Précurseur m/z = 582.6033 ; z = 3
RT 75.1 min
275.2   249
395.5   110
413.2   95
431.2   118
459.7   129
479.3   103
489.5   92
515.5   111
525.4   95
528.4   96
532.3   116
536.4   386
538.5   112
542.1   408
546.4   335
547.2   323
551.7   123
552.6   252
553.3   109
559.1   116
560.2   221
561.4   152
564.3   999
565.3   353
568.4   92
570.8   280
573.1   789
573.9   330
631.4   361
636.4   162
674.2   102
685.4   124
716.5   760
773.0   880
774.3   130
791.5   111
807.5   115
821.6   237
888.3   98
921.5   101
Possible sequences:
1) NSLC(+71.04)IENSC(+57.02)IAAHDK (35%)
2) another sequence or form (65%)
Ions assigned: 573.1 -> y10++, 636.4 -> y6-H2O+, 674.2 -> b12++, 716.5 -> y12++, 773.0 -> y13++, 791.5 -> b14-H2O++

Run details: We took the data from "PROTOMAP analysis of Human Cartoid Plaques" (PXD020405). This one is from Homo sapiens. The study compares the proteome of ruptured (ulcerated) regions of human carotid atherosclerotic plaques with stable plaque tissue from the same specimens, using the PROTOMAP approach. Conditions of this sample: material: carotid atherosclerotic plaque tissue; clinical group: carotid atherosclerosis; method: SDS-PAGE in-gel tryptic digest, label-free LC-MS/MS; fraction: gel band 9. The proteins were cleaved with trypsin. Fragmented using CID. Fragment tolerance: 0.5 m/z.